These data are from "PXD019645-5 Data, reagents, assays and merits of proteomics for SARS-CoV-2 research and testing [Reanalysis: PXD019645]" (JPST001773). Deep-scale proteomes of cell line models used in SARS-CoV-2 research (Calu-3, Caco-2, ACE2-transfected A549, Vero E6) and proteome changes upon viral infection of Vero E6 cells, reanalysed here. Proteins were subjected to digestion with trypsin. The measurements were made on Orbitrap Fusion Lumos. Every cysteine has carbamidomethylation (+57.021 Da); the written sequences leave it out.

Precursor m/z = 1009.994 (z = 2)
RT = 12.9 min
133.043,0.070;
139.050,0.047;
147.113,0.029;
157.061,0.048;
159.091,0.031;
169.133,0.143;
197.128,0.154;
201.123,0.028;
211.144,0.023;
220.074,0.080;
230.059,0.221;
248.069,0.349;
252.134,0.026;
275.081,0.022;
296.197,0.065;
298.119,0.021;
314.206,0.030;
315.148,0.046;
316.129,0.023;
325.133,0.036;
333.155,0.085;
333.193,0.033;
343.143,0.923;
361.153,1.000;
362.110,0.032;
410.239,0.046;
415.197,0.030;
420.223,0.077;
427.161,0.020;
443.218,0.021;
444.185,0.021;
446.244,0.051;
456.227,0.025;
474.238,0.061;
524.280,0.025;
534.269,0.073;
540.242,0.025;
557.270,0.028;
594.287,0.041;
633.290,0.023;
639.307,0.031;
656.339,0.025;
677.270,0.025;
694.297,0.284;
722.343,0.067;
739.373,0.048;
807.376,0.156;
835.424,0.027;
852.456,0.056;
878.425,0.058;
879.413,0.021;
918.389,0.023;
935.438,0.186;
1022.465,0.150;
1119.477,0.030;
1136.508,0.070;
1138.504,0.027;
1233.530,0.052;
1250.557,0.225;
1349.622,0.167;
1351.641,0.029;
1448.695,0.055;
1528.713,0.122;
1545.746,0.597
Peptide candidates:
1. CSLLPVVNNSGAICNSWK 99%
Modifications: only the fixed ones
Matched intensity: 88%
Cleavages seen: 16 of 17
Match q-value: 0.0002
Precursor neutral mass: 2017.973 Da
Ions assigned:
147.113 → y1
333.193 → y2
420.223 → y3
534.269 → y4
694.297 → y5
807.376 → y6
878.425 → y7
935.438 → y8
1022.465 → y9
1136.508 → y10
1250.557 → y11
1349.622 → y12
1448.695 → y13
1545.746 → y14
248.069 → b2
361.153 → b3
474.238 → b4
677.270 → y5-NH3
1119.477 → y10-NH3
1233.530 → y11-NH3
1528.713 → y14-NH3
230.059 → b2-H2O
343.143 → b3-H2O
456.227 → b4-H2O
133.043 → a1
220.074 → a2
333.155 → a3
446.244 → a4
169.133 → int PV-CO
197.128 → int PV
201.123 → int SL
211.144 → int LP
275.081 → int CN
296.197 → int PVV
314.206 → int SLL
362.110 → int CNS
410.239 → int PVVN
524.280 → int PVVNN
159.091 → W immonium